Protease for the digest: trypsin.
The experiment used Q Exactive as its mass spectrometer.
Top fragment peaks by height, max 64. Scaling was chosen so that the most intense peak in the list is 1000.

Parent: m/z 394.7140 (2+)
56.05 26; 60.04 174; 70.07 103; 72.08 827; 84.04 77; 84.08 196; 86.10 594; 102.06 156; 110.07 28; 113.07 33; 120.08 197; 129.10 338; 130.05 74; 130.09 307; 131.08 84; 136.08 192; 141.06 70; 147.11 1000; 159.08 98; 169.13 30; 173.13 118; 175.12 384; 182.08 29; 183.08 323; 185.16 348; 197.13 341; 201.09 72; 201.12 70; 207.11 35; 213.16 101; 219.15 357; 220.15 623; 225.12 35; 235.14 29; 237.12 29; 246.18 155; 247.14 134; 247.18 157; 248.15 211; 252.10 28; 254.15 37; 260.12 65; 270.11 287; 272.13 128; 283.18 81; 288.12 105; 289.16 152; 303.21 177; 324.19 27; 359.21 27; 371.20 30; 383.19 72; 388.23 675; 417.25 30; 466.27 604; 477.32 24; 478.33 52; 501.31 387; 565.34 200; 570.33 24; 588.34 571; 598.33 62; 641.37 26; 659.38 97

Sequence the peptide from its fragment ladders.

Precursor m/z 394.7140 at 2+ works out to 787.413 Da neutral mass.

y ladder, starting at 19.018 for water plus a proton, read from the C-terminus:
y1 175.12: +156.10 = R
y2 289.16: +114.04 = N
y3 388.23: +99.07 = V
y4 501.31: +113.08 = L/I
y5 588.34: +87.03 = S
y6 659.38: +71.04 = A
MH+ minus the last y ion: 129.04 = possibly E

Here is the b series, read from the N-terminus and starting from a proton (1.007):
b1 130.05: +129.04 = possibly E
b2 201.09: +71.04 = A
b3 288.12: +87.03 = S

So far the sequence reads <gap 129.04>ASLVNR, with masses in place of the unread parts. L = Leu or Ile.

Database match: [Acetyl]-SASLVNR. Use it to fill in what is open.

129.04 = [Acetyl]-S (calculated 129.043)
The whole peptide comes to 787.419 Da, against 787.413 measured.

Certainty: 0.90
Annotation:
immonium S 60.04
immonium V 72.08
immonium L/I 86.10
a1 102.06
b1 130.05
int. AS-CO 131.08
int. AS-H2O 141.06
int. AS 159.08
int. SL-CO 173.13
y1 175.12
b2-H2O 183.08
int. LV-CO 185.16
b2 201.09
int. SL 201.12
int. LV 213.16
a3 260.12
b3-H2O 270.11
y2-NH3 272.13
b3 288.12
y2 289.16
y3-NH3 371.20
b4-H2O 383.19
y3 388.23
y4 501.31
y5-H2O 570.33
y5 588.34
y6-H2O 641.37
y6 659.38